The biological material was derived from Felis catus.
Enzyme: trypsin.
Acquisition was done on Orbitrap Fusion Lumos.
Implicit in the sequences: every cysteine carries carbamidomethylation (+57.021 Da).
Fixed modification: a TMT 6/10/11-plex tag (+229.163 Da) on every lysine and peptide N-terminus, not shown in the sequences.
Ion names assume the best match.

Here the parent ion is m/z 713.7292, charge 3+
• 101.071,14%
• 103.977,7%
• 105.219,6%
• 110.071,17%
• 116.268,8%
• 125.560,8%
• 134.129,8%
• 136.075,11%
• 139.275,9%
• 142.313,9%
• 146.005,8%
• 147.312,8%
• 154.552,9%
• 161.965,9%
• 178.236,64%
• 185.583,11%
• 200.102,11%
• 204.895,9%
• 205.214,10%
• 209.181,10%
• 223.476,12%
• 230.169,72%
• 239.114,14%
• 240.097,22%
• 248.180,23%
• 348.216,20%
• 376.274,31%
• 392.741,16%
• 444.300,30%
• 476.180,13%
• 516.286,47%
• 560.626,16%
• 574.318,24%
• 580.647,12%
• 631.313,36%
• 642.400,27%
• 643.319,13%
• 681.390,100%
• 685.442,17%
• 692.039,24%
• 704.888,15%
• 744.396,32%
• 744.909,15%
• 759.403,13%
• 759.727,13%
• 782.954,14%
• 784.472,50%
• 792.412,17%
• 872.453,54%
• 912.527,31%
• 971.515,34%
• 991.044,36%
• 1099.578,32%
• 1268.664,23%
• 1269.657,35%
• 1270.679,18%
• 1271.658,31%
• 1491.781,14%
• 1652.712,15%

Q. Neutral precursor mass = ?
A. That works out to 2138.166 Da: (m/z − 1.00728) × 3.

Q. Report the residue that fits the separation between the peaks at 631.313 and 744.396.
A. The peaks are 113.083 apart, matching leucine or isoleucine (L/I) with residue mass 113.084.

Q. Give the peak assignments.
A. y5 at 516.286, y6 +D at 631.313, y7 +L at 744.396, y8 +Q at 872.453, y9 +V at 971.515, y10 +Q at 1099.578, b2 +IT at 444.300, b4 +PT at 642.400, b6 +AA at 784.472, b7 +Q at 912.527, immonium Q at 101.071, cleaved tag at 230.169

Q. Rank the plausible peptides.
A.
1) ITPTAAQQQVQLDAQAAR 99%

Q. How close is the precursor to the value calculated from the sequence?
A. Calculated m/z 713.7288 implies an error of +0.5 ppm.

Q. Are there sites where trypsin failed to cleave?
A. Count: 0.

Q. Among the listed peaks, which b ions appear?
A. b2, b4, b6 and b7.

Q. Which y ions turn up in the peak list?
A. y5, y6, y7, y8, y9 and y10.